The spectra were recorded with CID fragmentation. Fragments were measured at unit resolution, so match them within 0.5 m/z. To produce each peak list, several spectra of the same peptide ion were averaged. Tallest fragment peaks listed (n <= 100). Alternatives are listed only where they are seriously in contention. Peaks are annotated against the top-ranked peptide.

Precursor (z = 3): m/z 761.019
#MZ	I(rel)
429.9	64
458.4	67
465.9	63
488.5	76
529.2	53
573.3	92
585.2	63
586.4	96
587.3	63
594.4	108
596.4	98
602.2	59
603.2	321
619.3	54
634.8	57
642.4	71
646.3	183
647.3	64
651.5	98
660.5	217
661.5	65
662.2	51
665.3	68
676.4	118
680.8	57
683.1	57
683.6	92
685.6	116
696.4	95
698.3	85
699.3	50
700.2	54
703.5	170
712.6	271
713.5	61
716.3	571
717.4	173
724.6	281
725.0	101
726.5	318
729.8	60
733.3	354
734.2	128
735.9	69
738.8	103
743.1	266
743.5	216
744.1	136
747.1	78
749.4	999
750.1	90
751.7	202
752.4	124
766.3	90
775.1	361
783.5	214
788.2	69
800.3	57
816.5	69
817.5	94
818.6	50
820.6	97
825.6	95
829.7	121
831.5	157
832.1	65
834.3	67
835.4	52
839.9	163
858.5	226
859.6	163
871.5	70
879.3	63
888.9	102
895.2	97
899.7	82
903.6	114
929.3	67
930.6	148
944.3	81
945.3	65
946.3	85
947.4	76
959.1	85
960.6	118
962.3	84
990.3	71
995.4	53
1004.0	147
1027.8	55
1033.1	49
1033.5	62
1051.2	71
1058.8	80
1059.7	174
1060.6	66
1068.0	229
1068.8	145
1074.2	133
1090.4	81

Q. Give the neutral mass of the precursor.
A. The calculation (m/z − 1.00728) × 3 returns 2280.035 Da.

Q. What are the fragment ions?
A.
- y5+, 603.2
- y6+, 716.3
- y8+, 930.6
- y10++, 596.4
- y11++, 660.5
- y12++, 724.6
- y13++, 775.1
- y14++, 831.5
- y17++, 1033.1
- b6+, 733.3
- b7+, 834.3
- b8+, 962.3
- b11++, 676.4
- b12++, 726.5
- b13++, 783.5
- b14++, 839.9
- b17++, 1004.0
- b18++, 1068.0
- b5-H2O+, 602.2
- b9+ or y18++, 1090.4
- y6+ isotope, 717.4
- b6+ isotope, 734.2

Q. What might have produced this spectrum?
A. TDC(cam)ENLTQQNM(ox)TLIDNVQK
Match confidence: almost certain